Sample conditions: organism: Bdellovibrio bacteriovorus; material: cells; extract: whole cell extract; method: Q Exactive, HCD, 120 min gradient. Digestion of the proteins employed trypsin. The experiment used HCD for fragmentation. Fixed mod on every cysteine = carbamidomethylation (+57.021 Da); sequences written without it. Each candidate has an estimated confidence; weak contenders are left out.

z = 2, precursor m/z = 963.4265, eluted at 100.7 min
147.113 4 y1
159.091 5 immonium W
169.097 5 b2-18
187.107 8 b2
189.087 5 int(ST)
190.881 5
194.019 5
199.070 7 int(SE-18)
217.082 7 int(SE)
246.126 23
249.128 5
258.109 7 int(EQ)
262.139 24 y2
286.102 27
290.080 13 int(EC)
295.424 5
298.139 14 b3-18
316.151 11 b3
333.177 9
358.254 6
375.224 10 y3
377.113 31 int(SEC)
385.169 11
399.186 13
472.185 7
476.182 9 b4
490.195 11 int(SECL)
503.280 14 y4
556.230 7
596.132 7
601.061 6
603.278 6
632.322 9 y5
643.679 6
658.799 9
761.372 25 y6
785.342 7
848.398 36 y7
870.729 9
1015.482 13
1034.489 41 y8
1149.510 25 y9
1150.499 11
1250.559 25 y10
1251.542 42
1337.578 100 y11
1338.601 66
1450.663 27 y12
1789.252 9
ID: VSECLSTDWSEEQLDK
Estimated probability: 99%
Could also be: nothing close
Formula: C80H124N20O33S | Theoretical neutral mass: 1924.8360 Da | Error: +1.3 ppm | Intensity explained: 60% | Bond coverage: 14 of 15 | Protein: Endonuclease/exonuclease/phosphatase domain-containing protein (Bd2360, Q6MKM8)